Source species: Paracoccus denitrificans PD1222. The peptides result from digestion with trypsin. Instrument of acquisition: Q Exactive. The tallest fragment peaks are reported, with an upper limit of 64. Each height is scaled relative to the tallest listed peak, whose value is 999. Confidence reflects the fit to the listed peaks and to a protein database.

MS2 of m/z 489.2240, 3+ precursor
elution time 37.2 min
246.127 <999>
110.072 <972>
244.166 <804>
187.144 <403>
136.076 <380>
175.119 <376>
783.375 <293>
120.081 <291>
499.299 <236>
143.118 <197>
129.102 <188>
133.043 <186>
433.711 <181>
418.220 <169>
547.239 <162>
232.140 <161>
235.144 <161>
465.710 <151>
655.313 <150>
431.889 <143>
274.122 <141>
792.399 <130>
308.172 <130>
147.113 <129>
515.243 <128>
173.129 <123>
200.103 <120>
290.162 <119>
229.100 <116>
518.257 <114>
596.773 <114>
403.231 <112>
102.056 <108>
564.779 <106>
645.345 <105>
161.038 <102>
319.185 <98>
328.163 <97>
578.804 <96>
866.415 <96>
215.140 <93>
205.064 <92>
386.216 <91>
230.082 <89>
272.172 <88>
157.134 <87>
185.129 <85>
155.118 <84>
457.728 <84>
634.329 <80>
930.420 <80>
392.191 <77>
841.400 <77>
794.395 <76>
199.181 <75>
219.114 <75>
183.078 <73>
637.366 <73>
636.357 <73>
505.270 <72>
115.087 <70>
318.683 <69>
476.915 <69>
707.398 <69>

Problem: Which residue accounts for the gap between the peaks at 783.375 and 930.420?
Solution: Gap: 147.045 | Match: methionine (M) with oxidation | Residue mass: 147.035

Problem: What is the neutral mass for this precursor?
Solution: The calculation (m/z − 1.00728) × 3 returns 1464.650 Da.

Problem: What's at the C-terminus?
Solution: R, that is, arginine.

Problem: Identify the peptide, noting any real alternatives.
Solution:
1. C[Carbamidomethyl]IVYM[Oxidation]GAHDVER: very strong

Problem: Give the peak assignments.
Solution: 102.056: immonium E; 110.072: immonium H; 133.043: a1; 136.076: immonium Y; 175.119: y1; 205.064: int. M[Oxidation]G; 246.127: a2; 274.122: b2; 328.163: y5^2+; 392.191: y7^2+; 403.231: y3; 433.711: y8-CH4SO^2+; 465.710: y8^2+; 515.243: y9-CH4SO^2+; 518.257: y4; 547.239: y9^2+; 564.779: y10-CH4SO^2+; 596.773: y10^2+; 655.313: y5; 783.375: y7; 866.415: y8-CH4SO; 930.420: y8
Probable second peptide in the scan: GLHFATEAHLNPR, 3+, precursor 488.26. Ions: 272.172: y2; 308.172: b3; 386.216: y3; 499.299: y4; 636.357: y5; 707.398: y6